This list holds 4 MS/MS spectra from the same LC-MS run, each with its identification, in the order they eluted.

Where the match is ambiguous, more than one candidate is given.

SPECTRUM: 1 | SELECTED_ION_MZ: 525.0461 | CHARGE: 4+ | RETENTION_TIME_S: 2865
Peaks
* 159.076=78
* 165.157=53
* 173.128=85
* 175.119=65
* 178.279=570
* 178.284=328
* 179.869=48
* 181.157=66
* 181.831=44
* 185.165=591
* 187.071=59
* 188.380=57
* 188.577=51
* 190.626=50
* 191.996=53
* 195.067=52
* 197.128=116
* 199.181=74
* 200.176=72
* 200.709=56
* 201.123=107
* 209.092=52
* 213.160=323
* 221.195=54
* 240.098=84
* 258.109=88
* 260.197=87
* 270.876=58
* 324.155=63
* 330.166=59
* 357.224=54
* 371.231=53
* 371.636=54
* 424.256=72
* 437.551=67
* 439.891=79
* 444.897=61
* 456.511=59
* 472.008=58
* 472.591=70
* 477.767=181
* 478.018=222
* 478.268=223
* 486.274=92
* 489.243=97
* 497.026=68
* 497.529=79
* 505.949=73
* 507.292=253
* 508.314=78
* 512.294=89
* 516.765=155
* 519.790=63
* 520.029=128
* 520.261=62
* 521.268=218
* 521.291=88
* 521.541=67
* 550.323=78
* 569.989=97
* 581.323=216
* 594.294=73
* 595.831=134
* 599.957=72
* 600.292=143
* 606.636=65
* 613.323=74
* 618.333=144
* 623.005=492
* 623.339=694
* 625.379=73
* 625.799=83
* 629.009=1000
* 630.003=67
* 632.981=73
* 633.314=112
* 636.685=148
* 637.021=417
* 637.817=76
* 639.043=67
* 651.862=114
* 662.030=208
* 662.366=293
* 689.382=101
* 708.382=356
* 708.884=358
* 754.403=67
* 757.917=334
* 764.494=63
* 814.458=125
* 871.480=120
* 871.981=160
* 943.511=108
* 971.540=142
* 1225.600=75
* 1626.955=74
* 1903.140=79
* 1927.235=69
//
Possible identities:
1. LIENIVNAMKPVEKEEIK [very likely, 90%]
Modified residues: none | Share of listed intensity explained: 21% | Bond coverage: 8 of 17 | Neutral mass: 2096.155 Da
Explained peaks:
ion	m/z
a2	199.181
y2	260.197
y3-H2O	371.231
y12³⁺	472.591
y8²⁺	486.274
y9²⁺	550.323
y15³⁺	581.323
b16³⁺	613.323
y17³⁺	662.030
y17³⁺ iso1	662.366
y12²⁺	708.382
y12²⁺ iso1	708.884
y13²⁺	757.917
y14²⁺	814.458
y15²⁺	871.480
y15²⁺ iso1	871.981
y8	971.540

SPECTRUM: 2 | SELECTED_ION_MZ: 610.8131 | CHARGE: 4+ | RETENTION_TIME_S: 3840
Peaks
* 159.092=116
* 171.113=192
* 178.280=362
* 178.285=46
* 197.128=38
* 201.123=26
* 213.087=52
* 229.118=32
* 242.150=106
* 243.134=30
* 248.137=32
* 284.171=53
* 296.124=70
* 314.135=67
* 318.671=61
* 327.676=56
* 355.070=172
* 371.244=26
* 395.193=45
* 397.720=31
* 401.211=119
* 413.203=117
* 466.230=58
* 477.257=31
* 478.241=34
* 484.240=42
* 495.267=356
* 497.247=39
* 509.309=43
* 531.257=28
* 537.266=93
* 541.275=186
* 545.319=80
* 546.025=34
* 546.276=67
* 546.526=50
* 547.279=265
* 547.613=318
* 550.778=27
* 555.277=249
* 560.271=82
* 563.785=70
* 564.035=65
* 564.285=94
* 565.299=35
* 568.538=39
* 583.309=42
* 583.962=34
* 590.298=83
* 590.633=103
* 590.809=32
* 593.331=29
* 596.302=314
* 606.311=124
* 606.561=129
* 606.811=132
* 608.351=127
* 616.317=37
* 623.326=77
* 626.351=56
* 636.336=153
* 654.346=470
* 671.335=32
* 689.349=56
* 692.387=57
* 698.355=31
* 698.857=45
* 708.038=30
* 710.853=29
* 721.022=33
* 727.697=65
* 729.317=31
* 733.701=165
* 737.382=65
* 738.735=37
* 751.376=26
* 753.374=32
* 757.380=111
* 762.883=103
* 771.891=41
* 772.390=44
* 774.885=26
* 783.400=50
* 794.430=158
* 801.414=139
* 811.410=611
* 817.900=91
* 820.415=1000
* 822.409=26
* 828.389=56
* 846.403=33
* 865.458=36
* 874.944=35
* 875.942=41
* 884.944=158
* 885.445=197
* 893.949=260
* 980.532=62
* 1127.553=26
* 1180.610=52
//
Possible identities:
1. VAAPDTVFPFSQAESVWLPNHK [near certain, 99%]
Modified residues: none | Share of listed intensity explained: 70% | Bond coverage: 13 of 21 | Neutral mass: 2439.223 Da
Explained peaks:
ion	m/z
immonium W	159.092
b2	171.113
int TV	201.123
int PD	213.087
b3	242.150
y4²⁺	248.137
y2	284.171
int PDT-H2O	296.124
int PDT	314.135
y6²⁺	397.720
int PDTV	413.203
y4-H2O	477.257
y4-NH3	478.241
y4	495.267
int PFSQA	531.257
b6-H2O	537.266
y14³⁺	547.279
y14³⁺ iso1	547.613
b6	555.277
int PDTVF	560.271
y10²⁺	590.809
y15³⁺	596.302
p-H2O⁴⁺	606.311
p-NH3⁴⁺	606.561
p-NH3⁴⁺ iso1	606.811
y5	608.351
a7	626.351
b7-H2O	636.336
b7	654.346
y12-H2O²⁺	689.349
y12²⁺	698.355
y12²⁺ iso1	698.857
y19³⁺	733.701
y20³⁺	757.380
y13-H2O²⁺	762.883
y13²⁺	771.891
y13²⁺ iso1	772.390
b8-H2O	783.400
y6	794.430
b8	801.414
y14-H2O²⁺	811.410
y14²⁺	820.415
y15-H2O²⁺	884.944
y15-H2O²⁺ iso1	885.445
y15²⁺	893.949
y8	980.532
y10	1180.610

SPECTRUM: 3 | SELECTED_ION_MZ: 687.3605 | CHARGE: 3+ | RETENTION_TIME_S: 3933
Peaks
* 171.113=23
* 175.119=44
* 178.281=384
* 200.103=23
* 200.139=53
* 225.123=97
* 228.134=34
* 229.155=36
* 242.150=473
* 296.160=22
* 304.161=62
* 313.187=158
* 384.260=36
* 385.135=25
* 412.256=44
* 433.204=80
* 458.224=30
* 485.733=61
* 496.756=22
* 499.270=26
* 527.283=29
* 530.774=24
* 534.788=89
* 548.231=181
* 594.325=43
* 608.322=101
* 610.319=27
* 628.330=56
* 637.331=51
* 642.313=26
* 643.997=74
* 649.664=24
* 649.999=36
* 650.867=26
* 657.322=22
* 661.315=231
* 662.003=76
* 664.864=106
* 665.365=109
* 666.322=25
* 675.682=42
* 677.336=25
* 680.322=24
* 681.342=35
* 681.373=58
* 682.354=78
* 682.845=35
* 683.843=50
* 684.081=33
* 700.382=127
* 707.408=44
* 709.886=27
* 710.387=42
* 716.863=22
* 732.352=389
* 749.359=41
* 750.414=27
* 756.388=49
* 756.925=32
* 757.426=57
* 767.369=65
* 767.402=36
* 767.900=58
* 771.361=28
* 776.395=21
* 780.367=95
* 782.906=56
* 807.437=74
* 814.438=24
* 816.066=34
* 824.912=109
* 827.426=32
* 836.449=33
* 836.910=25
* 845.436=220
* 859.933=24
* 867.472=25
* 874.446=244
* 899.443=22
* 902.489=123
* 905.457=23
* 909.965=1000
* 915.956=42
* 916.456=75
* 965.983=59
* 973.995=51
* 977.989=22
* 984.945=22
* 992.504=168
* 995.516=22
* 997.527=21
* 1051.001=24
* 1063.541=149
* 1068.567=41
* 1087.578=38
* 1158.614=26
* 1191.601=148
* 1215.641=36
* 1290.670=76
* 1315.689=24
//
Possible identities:
1. IQAVDDKVQAFLALDEER [near certain, 99%]
Modified residues: none | Share of listed intensity explained: 68% | Bond coverage: 17 of 17 | Neutral mass: 2059.060 Da
Explained peaks:
ion	m/z
int AV	171.113
y1	175.119
int QA	200.103
int VQ-CO	200.139
b2-NH3	225.123
int VQ	228.134
b2	242.150
b3-NH3	296.160
y2	304.161
b3	313.187
a4	384.260
b4	412.256
y3	433.204
int VDDK	458.224
y8²⁺	496.756
b9²⁺	499.270
b5	527.283
b10²⁺	534.788
y4	548.231
b11²⁺	608.322
y11-NH3²⁺	637.331
b6	642.313
y17³⁺	649.664
y17³⁺ iso1	649.999
y5	661.315
b12²⁺	664.864
b12²⁺ iso1	665.365
b13²⁺	700.382
y12²⁺	709.886
y12²⁺ iso1	710.387
y6	732.352
b14²⁺	756.925
b14²⁺ iso1	757.426
y13²⁺	767.402
y13²⁺ iso1	767.900
b15²⁺	814.438
y14²⁺	824.912
y7-H2O	827.426
y7	845.436
y15²⁺	874.446
y16²⁺	909.965
y17²⁺	973.995
y8	992.504
b9	997.527
y9	1063.541
b10	1068.567
y10	1191.601
b11	1215.641
y11	1290.670

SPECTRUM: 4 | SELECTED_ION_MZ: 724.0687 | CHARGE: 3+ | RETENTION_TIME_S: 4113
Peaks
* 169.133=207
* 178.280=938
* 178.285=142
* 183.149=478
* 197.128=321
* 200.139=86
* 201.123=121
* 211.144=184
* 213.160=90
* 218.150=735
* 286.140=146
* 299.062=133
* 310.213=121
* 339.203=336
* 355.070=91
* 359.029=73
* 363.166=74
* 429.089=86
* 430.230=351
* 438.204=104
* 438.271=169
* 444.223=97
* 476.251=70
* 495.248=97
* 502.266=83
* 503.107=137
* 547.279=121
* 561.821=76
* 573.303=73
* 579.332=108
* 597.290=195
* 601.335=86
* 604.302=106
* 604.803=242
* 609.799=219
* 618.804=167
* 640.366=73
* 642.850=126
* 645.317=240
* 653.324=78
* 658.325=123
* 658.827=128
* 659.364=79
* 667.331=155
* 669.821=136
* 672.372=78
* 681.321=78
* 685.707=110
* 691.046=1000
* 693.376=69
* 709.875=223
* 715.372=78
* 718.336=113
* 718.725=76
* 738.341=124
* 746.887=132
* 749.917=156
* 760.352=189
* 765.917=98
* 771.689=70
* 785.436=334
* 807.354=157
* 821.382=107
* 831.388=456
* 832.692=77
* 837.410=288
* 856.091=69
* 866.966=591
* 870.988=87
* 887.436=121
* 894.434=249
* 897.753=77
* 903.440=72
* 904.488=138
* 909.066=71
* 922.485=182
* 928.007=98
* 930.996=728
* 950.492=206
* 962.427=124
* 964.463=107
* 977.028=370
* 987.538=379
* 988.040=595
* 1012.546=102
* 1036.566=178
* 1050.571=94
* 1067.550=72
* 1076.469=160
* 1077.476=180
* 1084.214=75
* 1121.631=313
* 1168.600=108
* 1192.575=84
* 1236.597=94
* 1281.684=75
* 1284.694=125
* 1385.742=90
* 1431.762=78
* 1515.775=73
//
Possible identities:
1. VPIQYALTYPDRLPLPDAK [near certain, 99%]
Modified residues: none | Share of listed intensity explained: 46% | Bond coverage: 13 of 18 | Neutral mass: 2169.184 Da
Explained peaks:
ion	m/z
a2	169.133
b2	197.128
y2-H2O	200.139
y2-NH3	201.123
y2	218.150
b3	310.213
int PIQ	339.203
int QYA	363.166
y4	430.230
b4	438.271
int IQYA	476.251
int PIQY	502.266
int PIQYA	573.303
b5	601.335
y6	640.366
y11²⁺	642.850
b6	672.372
y18³⁺	691.046
y12²⁺	693.376
y13²⁺	749.917
b13²⁺	765.917
y14²⁺	785.436
y15²⁺	866.966
b15²⁺	870.988
y16-NH3²⁺	922.485
y16²⁺	930.996
b17²⁺	977.028
y17²⁺	987.538
y17²⁺ iso1	988.040
b18²⁺	1012.546
y10	1121.631
y11	1284.694
y12	1385.742

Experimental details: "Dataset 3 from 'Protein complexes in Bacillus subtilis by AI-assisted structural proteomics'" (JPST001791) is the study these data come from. Species sampled: Bacillus subtilis subsp. subtilis str. 168. Conditions of this sample: strain: 168; material: cells, soluble proteome; treatment: in-cell crosslinking with DSSO; extract: crosslinked peptides enriched by cation exchange and size exclusion chromatography. Proteins were digested with trypsin. What were the spectra measured on? Orbitrap Fusion Lumos.